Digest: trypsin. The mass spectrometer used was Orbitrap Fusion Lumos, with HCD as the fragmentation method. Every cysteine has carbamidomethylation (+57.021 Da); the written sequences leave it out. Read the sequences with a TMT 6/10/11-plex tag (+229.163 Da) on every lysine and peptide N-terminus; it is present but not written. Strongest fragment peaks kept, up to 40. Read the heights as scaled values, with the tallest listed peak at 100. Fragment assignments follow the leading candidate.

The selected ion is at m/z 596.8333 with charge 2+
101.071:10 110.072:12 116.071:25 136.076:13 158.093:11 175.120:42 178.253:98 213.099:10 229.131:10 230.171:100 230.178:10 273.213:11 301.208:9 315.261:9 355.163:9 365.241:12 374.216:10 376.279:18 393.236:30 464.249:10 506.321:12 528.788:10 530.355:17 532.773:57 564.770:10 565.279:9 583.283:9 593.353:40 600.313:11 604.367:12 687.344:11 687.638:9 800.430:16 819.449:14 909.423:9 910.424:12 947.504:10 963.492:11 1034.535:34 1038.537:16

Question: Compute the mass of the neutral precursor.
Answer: 1191.652 Da. Working: subtract the proton mass 1.00728 from the m/z, then multiply by 2.

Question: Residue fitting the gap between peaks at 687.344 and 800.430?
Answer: Spacing 113.086 -> leucine or isoleucine (L/I), residue mass 113.084.

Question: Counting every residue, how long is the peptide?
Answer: Peptide length = 8 residues.

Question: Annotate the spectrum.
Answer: {"y1": 175.120, "y3": 374.216, "y5": 600.313, "y6": 687.344, "y7": 800.430, "b1": 393.236, "b2": 506.321, "b3": 593.353, "b5": 819.449, "b6": 947.504, "y1-NH3": 158.093, "y2-NH3": 229.131, "y5-NH3": 583.283, "a1": 365.241, "int(PEQ)": 355.163, "Imm-Q": 101.071, "Imm-Y": 136.076, "tag ion": 230.171}

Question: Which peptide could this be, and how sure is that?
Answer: {"YLSPEQAR": 0.99}

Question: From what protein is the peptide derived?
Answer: non-specific serine/threonine protein kinase (Dhaf_3844, B8FS72), residues 174 to 181.

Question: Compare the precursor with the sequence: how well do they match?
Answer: Computed m/z 596.8298, giving +5.8 ppm error.

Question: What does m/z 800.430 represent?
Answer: Ion: y7. m/z: 800.430. Corresponds to the last 7 residues (LSPEQAR), charge 1+.

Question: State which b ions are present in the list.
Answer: b1, b2, b3, b5 and b6.